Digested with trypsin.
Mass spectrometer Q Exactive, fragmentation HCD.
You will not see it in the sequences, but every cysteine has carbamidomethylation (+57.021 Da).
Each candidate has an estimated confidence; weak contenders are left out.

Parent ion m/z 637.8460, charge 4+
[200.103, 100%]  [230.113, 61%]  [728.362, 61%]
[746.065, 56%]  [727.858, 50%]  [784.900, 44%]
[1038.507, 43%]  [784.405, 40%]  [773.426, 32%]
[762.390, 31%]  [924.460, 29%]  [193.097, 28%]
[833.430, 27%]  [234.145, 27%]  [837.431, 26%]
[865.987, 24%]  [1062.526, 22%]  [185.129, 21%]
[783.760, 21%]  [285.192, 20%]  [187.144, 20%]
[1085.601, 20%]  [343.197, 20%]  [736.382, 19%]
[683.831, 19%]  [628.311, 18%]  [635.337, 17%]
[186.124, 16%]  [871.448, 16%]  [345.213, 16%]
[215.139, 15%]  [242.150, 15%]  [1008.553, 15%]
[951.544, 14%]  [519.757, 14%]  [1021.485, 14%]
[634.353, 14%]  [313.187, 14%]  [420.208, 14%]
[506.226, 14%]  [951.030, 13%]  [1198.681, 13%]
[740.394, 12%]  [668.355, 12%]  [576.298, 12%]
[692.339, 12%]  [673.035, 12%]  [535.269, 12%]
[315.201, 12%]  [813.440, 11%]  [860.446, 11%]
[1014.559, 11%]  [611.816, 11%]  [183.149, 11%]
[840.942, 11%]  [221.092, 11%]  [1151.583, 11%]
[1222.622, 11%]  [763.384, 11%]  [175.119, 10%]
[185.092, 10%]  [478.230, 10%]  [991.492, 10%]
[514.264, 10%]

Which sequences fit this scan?
GAALGYDGLGKPILALNSTTSKGESK
Estimated probability: 99%

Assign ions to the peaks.
  185.13 internal AL
  186.12 internal GK
  193.10 internal GY-CO
  200.10 b3
  221.09 internal GY
  234.15 y2
  242.15 internal ALG
  285.19 a4
  313.19 b4
  420.21 y4
  519.76 y10^2
  576.30 y11^2
  611.82 y12^2
  635.34 y6
  668.36 y13^2
  736.38 y7
  746.07 y22^3
  773.43 y15^2
  783.76 y23^3
  837.43 y8
  865.99 y17^2
  924.46 y9
  951.03 y19^2
  1008.55 y20^2
  1021.49 y10-NH3
  1038.51 y10
  1151.58 y11
  1222.62 y12

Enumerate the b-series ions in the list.
b3 and b4.

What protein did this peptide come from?
Uncharacterized protein (NEMVEDRAFT_v1g237598, A7SYK6), residues 394 to 419.